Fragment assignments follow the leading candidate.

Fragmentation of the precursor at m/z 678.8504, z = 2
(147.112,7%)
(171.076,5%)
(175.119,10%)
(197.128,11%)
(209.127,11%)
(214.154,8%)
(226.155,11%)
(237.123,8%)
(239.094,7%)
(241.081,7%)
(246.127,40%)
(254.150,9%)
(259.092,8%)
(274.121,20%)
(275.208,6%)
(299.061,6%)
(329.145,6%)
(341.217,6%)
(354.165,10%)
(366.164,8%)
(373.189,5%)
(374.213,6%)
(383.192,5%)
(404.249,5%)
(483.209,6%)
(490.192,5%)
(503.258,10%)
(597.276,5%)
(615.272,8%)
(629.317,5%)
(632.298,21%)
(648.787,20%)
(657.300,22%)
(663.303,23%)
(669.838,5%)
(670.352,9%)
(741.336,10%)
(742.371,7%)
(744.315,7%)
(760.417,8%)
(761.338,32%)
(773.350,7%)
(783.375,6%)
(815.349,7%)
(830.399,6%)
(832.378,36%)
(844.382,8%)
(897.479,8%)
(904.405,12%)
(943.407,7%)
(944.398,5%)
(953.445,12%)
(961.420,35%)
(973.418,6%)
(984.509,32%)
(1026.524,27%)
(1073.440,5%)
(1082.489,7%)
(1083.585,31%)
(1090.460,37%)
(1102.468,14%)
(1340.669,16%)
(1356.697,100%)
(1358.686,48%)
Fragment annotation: 147.112 [y1] | 275.208 [y2] | 404.249 [y3] | 760.417 [y6] | 897.479 [y7] | 984.509 [y8] | 1083.585 [y9] | 274.121 [b2] | 373.189 [b3] | 597.276 [b5] | 953.445 [b8] | 1082.489 [b9] | 246.127 [a2] | 669.838 [prec-H2O++] | 1356.697 [prec]
Leading candidate: C[Carbamidomethyl]IVSHLQDEKK (99%)
Formula: C57H97N17O19S | Calculated monoisotopic mass: 1355.6867 Da | Cleavages seen: 7 of 10 | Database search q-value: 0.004 | Source protein: Laminin subunit beta-2 (LAMB2, P55268) | Protein positions: 77-87 | Protein's organism: Homo sapiens | Precursor neutral mass: 1355.686 Da

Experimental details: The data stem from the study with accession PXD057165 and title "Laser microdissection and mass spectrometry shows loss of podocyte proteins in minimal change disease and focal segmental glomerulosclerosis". Sample organism: Homo sapiens. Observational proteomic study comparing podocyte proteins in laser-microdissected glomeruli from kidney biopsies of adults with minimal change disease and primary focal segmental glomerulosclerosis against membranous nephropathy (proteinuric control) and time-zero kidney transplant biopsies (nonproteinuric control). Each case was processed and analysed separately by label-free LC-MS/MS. Peptides were produced with trypsin as the protease. Spectrometer: Q Exactive.